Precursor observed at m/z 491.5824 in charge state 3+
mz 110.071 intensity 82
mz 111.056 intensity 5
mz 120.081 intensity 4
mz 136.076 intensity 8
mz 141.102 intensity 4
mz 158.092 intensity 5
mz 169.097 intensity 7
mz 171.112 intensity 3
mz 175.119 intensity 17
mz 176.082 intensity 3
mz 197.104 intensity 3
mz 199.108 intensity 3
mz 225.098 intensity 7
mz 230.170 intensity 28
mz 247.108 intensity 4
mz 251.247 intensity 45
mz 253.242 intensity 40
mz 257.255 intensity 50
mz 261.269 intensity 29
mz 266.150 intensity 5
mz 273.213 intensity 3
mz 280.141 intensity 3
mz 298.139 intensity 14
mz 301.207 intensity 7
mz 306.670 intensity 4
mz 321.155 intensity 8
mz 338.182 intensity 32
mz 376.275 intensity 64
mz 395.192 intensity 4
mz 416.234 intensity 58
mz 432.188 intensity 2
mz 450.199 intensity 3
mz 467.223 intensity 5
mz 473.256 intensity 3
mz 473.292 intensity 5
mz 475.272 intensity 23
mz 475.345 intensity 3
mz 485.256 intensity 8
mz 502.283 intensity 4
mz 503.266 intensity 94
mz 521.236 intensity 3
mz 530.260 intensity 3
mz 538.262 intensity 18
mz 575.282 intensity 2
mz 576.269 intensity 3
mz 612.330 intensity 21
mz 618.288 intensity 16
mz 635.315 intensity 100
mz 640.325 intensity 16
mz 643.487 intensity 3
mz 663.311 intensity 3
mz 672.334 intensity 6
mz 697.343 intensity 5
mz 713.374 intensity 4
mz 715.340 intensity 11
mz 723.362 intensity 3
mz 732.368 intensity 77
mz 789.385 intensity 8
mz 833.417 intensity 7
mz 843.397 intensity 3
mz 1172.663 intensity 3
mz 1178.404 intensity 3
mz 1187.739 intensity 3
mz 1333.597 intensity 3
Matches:
- [TMT6plex]-ADSHTPPAEYR 99%
Molecular formula: C61[13C]4H98N17[15N]O21
Precursor error: -0.3 ppm
Explained intensity: 69%
Bonds covered: 10 of 10
Order not shown by the fragments: none
Ion assignments: 110.071 imm H, 136.076 imm Y, 141.102 int. PA-CO, 158.092 y1-NH3, 169.097 int. PA, 171.112 int. TP-CO, 175.119 y1, 197.104 int. SH-CO, 199.108 int. TP, 225.098 int. SH, 230.170 tag ion, 266.150 int. PPA, 273.213 a1, 298.139 int. PAE, 301.207 b1, 321.155 y2-NH3, 338.182 y2, 395.192 int. PPAE, 416.234 b2, 450.199 y3-NH3, 467.223 y3, 475.272 a3, 485.256 b3-H2O, 503.266 b3, 521.236 y4-NH3, 538.262 y4, 612.330 a4, 618.288 y5-NH3, 635.315 y5, 640.325 b4, 715.340 y6-NH3, 723.362 b5-H2O, 732.368 y6, 833.417 y7

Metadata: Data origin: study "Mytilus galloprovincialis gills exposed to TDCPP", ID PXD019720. Sample origin: Mytilus galloprovincialis. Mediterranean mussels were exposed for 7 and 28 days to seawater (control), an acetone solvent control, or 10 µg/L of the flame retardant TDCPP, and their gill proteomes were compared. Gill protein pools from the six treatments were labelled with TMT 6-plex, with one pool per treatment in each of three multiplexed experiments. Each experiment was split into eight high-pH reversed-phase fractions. Sample details: run type: fraction series; material: gills; mixed conditions: control, solvent control (acetone) and TDCPP 10 µg/L at 7 and 28 days; extract: high pH reversed-phase peptide fraction; fraction: fraction 1. The peptides come from proteins digested with trypsin. Acquisition instrument: LTQ Orbitrap Elite.